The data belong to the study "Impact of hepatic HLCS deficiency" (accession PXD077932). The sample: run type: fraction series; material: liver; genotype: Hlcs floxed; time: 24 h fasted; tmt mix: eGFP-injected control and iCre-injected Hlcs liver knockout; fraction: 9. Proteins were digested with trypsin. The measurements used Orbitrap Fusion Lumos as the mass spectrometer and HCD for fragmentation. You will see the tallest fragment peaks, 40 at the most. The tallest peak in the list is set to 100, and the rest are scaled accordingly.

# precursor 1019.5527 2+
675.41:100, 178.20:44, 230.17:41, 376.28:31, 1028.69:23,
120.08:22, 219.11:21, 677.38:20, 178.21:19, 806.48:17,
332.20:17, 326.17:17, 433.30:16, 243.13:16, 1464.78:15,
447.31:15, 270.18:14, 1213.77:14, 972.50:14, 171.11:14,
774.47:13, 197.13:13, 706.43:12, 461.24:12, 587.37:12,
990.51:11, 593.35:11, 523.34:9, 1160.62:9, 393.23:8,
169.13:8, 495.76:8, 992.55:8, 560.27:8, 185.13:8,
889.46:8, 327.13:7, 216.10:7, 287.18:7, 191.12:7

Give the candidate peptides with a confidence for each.
FALEIPVEFSMVPMAK(tmt) - 0.99

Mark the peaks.
376.28 (y1); 447.31 (y2); 675.41 (y4); 774.47 (y5); 992.55 (y7); 1464.78 (y11); 219.11 (b2); 332.20 (b3); 461.24 (b4); 191.12 (a2); 326.17 (PVE internal); 560.27 (PVEFS internal); 120.08 (Imm-F); 230.17 (tag ion)

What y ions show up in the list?
y1, y2, y4, y5, y7 and y11.

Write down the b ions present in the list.
b2, b3 and b4.